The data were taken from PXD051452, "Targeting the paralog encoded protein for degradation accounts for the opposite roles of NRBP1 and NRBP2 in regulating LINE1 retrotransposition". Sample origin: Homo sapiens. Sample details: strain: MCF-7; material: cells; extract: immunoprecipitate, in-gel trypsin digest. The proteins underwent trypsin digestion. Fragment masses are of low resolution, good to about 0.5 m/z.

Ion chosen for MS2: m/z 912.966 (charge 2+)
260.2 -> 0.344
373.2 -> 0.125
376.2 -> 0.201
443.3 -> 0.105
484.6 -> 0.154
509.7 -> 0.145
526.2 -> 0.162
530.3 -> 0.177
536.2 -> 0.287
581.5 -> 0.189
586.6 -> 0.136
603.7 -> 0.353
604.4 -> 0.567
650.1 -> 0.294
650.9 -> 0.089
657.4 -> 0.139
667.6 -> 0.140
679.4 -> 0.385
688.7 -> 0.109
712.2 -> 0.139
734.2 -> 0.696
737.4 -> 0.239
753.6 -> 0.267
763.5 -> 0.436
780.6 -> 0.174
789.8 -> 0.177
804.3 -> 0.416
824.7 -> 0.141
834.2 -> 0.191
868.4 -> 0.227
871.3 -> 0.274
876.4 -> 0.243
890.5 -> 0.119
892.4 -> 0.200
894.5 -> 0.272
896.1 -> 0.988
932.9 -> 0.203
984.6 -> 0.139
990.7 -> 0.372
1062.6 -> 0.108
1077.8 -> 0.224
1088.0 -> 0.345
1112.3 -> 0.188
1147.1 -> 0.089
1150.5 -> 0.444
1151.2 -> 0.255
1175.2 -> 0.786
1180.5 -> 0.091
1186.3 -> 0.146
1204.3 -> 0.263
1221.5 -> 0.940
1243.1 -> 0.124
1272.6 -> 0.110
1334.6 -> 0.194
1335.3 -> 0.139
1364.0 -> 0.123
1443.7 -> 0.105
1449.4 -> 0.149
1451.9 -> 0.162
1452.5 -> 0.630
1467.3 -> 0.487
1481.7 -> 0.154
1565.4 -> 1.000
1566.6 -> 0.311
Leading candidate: [+42.0106]-VSDFLAEEEINYILK (good, 85%) or another sequence or form (speculative, 15%)
Monoisotopic mass: 1823.9193 Da
Matched intensity: 40%
Cleavages seen: 11 of 14
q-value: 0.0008
Protein's organism: Homo sapiens
Measured neutral mass: 1823.917 Da
Order not shown by the fragments: V1-D3, L14-K15
Fragment annotation: 260.2 (y2), 373.2 (y3), 536.2 (y4), 604.4 (b5), 650.1 (y5), 657.4 (b6-H2O), 763.5 (y6), 804.3 (b7), 892.4 (y7), 1062.6 (b9), 1150.5 (y9), 1175.2 (b10), 1221.5 (y10), 1334.6 (y11), 1452.5 (b12), 1481.7 (y12), 1565.4 (b13)